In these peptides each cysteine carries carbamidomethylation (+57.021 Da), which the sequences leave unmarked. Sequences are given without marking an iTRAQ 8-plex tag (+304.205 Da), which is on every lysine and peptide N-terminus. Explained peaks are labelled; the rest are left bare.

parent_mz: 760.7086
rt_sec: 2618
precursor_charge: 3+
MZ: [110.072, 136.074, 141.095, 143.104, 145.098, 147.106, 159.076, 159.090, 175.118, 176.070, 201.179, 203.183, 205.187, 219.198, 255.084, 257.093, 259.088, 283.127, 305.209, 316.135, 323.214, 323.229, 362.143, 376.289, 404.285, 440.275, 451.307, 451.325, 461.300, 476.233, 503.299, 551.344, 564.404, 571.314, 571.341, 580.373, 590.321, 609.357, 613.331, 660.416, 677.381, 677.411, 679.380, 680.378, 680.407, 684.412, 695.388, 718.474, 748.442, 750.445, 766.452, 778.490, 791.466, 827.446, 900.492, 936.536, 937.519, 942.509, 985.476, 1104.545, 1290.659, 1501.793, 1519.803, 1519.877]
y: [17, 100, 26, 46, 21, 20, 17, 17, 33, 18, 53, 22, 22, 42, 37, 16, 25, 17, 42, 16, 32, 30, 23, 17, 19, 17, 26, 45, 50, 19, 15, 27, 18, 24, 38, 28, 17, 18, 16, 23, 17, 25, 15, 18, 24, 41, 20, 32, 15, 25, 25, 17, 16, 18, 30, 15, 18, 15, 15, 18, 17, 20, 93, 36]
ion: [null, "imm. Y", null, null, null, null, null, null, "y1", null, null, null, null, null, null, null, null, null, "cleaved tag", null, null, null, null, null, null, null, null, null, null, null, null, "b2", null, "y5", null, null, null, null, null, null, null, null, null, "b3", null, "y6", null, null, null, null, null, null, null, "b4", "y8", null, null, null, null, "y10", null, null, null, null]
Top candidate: FVEFYGEGM[+15.9949]SELPLADR, probability 0.90
PTMs: oxidation on M9; Molecular formula: C96[13C]7H154N23[15N]O32S; Precursor mass error: -2.1 ppm; Backbone bonds with an ion: 8 of 16; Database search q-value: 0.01; Protein's organism: Arachis hypogaea; Neutral mass: 2279.104 Da; Order not shown by the fragments: F1-V2, Y5-E7, G8-M9, S10-E11, P13-D16

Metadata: In terms of species, the sample is from Arachis hypogaea. Recorded for this sample: run type: fraction series; material: shell; extract: high-pH reversed-phase peptide fraction; itraq channels: mixed treatment conditions. Enzyme: trypsin. These spectra were measured on TripleTOF 5600.